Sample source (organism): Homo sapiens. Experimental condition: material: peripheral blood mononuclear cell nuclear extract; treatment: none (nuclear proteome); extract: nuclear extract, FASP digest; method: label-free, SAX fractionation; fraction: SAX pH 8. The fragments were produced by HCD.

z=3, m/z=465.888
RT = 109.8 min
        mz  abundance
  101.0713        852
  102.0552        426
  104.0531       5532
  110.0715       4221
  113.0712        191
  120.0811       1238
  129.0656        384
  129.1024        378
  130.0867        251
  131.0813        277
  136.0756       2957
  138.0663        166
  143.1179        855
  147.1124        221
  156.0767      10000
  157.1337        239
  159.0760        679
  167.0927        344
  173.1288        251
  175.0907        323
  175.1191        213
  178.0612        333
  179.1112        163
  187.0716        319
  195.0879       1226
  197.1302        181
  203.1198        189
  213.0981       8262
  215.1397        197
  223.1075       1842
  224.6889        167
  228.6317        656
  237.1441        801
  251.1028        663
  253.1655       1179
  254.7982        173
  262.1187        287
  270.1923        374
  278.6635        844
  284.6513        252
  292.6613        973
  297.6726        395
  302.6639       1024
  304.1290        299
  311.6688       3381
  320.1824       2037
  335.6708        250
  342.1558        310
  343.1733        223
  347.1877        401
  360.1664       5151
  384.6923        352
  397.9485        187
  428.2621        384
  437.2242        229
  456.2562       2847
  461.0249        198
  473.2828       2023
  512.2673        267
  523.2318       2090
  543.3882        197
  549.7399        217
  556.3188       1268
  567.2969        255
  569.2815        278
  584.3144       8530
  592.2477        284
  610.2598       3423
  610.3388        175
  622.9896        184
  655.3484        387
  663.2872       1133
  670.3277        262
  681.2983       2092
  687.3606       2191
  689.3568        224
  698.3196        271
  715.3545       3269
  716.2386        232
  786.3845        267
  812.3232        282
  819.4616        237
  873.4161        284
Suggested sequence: LRGEQMASYFGH, very strong
Intensity explained: 79% | Source protein: Integrin alpha-IIb (ITGA2B, P08514) | Location: 311-322 | Species: Homo sapiens | Measured neutral mass: 1394.642 Da
Assignments:
  156.0767 y1
  584.3144 b5
  213.0981 y2
  104.0531 Imm-M
  360.1664 y3
  110.0715 Imm-H
  610.2598 y5
  715.3545 b6
  136.0756 Imm-Y
  456.2562 b4
  687.3606 a6
  681.2983 y6
  523.2318 y4
  223.1075 internal SY-CO
  556.3188 a5
  120.0811 Imm-F
  195.0879 y2-H2O
  253.1655 b2-NH3
  663.2872 y6-H2O
  292.6613 b5 2+
  101.0713 Imm-Q
  159.0760 internal AS
  251.1028 internal SY
  228.6317 b4 2+
  102.0552 Imm-E
  428.2621 a4
  270.1923 b2
  384.6923 b7-H2O 2+
  187.0716 internal GE
  342.1558 y3-H2O
  262.1187 y4 2+
  592.2477 y5-H2O
  873.4161 b8
  131.0813 internal AS-CO
  786.3845 b7
  343.1733 internal RGE
  138.0663 y1-H2O